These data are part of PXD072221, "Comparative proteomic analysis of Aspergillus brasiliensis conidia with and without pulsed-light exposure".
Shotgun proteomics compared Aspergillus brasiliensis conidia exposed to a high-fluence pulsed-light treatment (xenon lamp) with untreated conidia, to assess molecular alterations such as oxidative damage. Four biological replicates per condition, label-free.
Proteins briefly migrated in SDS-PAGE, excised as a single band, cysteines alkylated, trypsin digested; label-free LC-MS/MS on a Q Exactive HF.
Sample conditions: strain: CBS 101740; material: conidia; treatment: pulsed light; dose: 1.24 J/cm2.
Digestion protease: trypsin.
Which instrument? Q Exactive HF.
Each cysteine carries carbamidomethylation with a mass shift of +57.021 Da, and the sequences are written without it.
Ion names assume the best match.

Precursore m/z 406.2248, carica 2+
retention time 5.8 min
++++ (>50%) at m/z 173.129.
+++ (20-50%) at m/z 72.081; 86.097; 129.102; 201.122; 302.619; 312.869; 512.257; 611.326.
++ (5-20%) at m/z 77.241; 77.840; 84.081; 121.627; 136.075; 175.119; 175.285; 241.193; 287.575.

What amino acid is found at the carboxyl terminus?
Arginine, written R.

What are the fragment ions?
- a2, 173.129
- y5, 611.326
- y4, 512.257
- imm(L/I), 86.097
- b2, 201.122
- imm(V), 72.081
- y1, 175.119

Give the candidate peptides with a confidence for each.
  SLVEHAR, highly likely, 85%